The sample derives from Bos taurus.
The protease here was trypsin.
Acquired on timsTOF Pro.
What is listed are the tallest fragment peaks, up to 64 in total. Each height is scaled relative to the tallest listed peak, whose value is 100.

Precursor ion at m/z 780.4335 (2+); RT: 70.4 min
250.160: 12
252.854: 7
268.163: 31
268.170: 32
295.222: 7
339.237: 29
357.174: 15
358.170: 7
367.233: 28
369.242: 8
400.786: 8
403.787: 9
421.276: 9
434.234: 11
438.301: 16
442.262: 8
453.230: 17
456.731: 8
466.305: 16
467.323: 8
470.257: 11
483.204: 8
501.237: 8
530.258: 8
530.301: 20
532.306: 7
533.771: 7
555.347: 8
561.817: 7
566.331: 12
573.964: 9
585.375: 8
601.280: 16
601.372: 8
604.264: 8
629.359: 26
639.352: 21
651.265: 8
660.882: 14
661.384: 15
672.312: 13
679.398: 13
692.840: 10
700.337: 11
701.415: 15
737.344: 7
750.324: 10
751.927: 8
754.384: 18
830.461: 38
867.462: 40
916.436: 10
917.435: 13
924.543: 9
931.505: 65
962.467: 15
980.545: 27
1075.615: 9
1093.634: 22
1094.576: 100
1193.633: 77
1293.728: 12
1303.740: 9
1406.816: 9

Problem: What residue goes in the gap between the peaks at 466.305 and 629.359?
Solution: gap=163.054; residue=tyrosine (Y); residue mass=163.063

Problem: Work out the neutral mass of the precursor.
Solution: The value is 1558.852 Da, the product of (m/z − 1.00728) and 2.

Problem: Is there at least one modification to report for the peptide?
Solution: Negative.

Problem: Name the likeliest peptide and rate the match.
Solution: GPLVVYTEEQLALK, very high, 99%

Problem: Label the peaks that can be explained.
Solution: 701.415 -> y6, 830.461 -> y7, 931.505 -> y8, 1094.576 -> y9, 1193.633 -> y10, 751.927 -> y13++, 268.163 -> b3, 367.233 -> b4, 466.305 -> b5, 629.359 -> b6, 555.347 -> y5-NH3, 250.160 -> b3-H2O, 339.237 -> a4, 601.372 -> a6